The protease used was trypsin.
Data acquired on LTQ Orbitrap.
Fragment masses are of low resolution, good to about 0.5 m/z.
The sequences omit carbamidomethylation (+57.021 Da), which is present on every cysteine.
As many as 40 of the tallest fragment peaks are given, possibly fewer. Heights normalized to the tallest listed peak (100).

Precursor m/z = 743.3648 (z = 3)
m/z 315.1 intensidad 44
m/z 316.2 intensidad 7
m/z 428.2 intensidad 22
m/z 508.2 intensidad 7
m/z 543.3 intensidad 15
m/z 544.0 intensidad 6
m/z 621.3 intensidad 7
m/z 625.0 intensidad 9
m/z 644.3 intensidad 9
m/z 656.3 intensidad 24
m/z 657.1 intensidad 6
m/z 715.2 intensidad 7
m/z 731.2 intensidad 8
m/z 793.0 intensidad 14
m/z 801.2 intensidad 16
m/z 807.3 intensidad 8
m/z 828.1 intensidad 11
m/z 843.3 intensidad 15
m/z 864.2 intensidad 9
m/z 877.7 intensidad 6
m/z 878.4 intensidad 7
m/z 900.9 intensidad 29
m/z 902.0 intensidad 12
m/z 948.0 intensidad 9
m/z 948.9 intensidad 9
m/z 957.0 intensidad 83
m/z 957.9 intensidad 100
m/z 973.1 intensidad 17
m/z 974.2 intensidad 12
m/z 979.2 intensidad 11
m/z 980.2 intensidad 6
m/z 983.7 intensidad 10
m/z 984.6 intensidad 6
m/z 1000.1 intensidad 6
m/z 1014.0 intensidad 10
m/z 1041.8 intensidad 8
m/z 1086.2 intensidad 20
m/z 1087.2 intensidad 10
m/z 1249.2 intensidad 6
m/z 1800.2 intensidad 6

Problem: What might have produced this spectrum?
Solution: MALGDDVVTALYDGYTDLPAK (confidence 99%)

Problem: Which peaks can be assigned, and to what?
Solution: {"b18++": 957.9, "y18++": 957.0, "y3": 315.1, "b17++": 900.9, "y4": 428.2, "b11": 1086.2, "b10": 973.1, "b8": 801.2, "b16++": 843.3, "b15++": 793.0, "b10 iso1": 974.2, "y9": 979.2, "b11 iso1": 1087.2, "y6": 644.3, "b12++": 625.0, "y8": 864.2, "y18-H2O++": 948.0, "y7": 807.3, "b20++": 1041.8, "b11++": 544.0, "b12": 1249.2, "y9 iso1": 980.2}